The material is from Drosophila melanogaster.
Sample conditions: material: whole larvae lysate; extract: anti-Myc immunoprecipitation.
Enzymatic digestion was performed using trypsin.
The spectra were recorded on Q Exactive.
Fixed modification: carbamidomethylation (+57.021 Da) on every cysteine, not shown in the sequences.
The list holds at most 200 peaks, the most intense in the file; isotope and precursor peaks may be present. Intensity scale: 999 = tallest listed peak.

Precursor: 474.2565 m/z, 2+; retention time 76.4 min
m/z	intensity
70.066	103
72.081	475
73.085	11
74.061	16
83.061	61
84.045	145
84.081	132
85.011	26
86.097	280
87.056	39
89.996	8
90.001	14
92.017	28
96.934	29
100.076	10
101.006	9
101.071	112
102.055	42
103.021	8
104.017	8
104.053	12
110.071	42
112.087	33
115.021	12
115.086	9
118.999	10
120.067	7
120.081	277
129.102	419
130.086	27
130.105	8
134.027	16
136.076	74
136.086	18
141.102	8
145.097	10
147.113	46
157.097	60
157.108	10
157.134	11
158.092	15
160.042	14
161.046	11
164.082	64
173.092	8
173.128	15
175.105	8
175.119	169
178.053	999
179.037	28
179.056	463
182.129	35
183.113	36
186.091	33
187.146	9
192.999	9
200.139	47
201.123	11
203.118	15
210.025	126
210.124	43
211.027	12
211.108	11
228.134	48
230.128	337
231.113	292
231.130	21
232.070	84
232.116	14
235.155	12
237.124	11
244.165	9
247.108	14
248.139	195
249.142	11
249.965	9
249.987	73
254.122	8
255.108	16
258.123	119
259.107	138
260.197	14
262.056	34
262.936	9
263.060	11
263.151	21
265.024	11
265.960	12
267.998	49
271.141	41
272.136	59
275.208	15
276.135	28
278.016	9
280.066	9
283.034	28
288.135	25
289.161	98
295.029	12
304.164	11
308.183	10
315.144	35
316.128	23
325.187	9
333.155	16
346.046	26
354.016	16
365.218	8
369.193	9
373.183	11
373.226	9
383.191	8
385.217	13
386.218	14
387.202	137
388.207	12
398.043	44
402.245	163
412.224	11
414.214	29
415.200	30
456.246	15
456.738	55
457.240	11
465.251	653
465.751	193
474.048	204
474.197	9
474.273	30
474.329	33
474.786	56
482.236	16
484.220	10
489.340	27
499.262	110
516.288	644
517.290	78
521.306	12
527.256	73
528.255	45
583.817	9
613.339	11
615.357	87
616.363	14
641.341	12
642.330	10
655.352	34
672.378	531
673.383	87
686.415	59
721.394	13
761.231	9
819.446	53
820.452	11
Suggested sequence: QFGVNLNR
Reliability: 99%
Mods: none | Molecular formula: C41H66N14O12 | Cleavages seen: 7 of 7 | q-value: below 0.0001 | Protein: Small ribosomal subunit protein uS17 (RpS11, Q0E9B6) | Observed mass: 946.498 Da
Ions assigned: imm V 72.081 | imm V 13C 73.085 | imm Q-NH3 84.045 | imm L/I 86.097 | imm N 87.056 | a1 101.071 | imm R-NH3 112.087 | imm F 120.081 | int. GV-CO 129.102 | int. GV-CO 13C 130.105 | int. GV 157.097 | y1-H2O 157.108 | y1-NH3 158.092 | y1 175.119 | int. NL-CO 200.139 | int. NL 228.134 | a2 248.139 | a2 13C 249.142 | b2-H2O 258.123 | b2-NH3 259.107 | int. GVN 271.141 | y2-NH3 272.136 | b2 276.135 | y2 289.161 | int. FGV 304.164 | y5²⁺ 308.183 | b3-H2O 315.144 | b3-NH3 316.128 | b3 333.155 | y3-NH3 385.217 | y3 402.245 | b4-H2O 414.214 | b4-NH3 415.200 | p-H2O²⁺ 465.251 | p-H2O²⁺ 13C 465.751 | y4-NH3 499.262 | y4 516.288 | y4 13C 517.290 | y5 615.357 | y5 13C 616.363 | b6-H2O 641.341 | b6-NH3 642.330 | y6-NH3 655.352 | y6 672.378 | y6 13C 673.383 | y7 819.446 | y7 13C 820.452